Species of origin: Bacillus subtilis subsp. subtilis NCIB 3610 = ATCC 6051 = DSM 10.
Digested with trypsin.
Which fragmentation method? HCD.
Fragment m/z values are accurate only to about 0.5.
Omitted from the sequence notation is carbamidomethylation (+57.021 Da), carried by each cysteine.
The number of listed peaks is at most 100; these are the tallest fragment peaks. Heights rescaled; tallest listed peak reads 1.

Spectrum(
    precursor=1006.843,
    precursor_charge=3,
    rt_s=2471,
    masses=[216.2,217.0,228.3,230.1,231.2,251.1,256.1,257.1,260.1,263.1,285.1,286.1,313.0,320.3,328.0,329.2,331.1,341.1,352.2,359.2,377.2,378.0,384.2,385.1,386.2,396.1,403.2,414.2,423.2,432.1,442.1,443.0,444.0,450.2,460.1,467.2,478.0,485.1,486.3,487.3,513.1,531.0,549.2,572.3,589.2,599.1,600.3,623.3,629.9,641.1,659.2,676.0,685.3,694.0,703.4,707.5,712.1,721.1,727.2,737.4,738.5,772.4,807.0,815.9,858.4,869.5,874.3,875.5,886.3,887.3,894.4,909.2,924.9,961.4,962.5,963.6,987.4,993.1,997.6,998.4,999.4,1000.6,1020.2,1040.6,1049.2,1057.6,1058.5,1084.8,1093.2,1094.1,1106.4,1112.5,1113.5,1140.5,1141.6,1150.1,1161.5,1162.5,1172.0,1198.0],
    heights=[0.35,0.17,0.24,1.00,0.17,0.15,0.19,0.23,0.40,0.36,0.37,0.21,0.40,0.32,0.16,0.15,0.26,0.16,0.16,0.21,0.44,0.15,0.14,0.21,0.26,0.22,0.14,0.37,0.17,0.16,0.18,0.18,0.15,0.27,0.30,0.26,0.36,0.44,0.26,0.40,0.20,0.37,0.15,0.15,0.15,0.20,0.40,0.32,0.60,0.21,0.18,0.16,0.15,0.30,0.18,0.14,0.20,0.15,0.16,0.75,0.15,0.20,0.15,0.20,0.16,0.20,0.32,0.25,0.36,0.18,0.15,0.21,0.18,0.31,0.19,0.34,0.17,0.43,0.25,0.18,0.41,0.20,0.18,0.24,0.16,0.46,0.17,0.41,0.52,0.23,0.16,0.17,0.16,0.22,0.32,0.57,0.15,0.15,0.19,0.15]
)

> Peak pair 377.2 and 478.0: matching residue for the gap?
The spacing of 100.8 matches threonine (T), whose residue mass is 101.0.

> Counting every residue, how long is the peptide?
28 residues long.

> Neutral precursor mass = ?
Using (m/z − 1.00728) × 3, the mass is 3017.507 Da.

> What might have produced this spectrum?
GGDM[+15.9949]TAGDIAEHFNISKPSISHHLNILK
Posterior probability: 0.99

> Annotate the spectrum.
mz,ion
230.1,b3
737.4,y6
629.9,y11^2+
1150.1,y20^2+
1093.2,y19^2+
1057.6,y18^2+
377.2,b4
993.1,y17^2+
260.1,y2
600.3,y5
487.3,y4
478.0,b5
874.3,y7
1141.6,b22^2+
961.4,y8
694.0,y12^2+
460.1,b5-H2O
962.5,y8 isotope
549.2,b6
738.5,y6 isotope
378.0,b4 isotope
1161.5,y10
721.1,b8

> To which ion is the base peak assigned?
The m/z 230.1 peak is b3, meaning the first 3 residues (GGD), charge 1+.